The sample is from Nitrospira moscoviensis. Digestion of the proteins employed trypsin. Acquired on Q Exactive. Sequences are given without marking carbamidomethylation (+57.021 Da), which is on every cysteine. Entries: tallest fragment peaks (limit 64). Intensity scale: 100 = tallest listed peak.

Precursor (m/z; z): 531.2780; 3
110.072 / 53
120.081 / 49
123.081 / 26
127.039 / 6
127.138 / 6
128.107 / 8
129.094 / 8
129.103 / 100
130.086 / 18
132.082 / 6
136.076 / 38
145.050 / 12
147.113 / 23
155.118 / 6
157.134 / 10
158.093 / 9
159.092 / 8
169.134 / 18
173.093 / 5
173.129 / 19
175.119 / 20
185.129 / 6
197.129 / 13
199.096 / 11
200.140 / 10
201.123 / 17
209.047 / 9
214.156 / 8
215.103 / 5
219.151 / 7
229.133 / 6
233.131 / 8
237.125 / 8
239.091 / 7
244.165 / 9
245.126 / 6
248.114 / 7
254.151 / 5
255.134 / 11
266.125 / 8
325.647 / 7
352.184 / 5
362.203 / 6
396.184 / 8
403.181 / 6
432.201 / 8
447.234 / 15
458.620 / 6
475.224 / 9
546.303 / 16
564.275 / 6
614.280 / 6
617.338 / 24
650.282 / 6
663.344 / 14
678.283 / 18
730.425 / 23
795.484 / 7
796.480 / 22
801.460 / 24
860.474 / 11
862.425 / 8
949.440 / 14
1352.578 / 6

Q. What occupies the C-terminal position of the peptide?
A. Arginine, symbol R.

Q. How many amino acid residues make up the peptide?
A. It has 15 residues.

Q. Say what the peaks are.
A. Imm-H = 110.072, y1-NH3 = 158.093, y1 = 175.119, y2-NH3 = 229.133, int. HAG = 266.125, b7^2+ = 396.184, y4 = 447.234, y5 = 546.303, b6-CH4SO = 614.280, y6 = 617.338, a6 = 650.282, b6 = 678.283, y7 = 730.425, y8 = 801.460

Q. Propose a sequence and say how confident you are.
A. M[Oxidation]QHAGHIALAVNSAR (confidence 99%)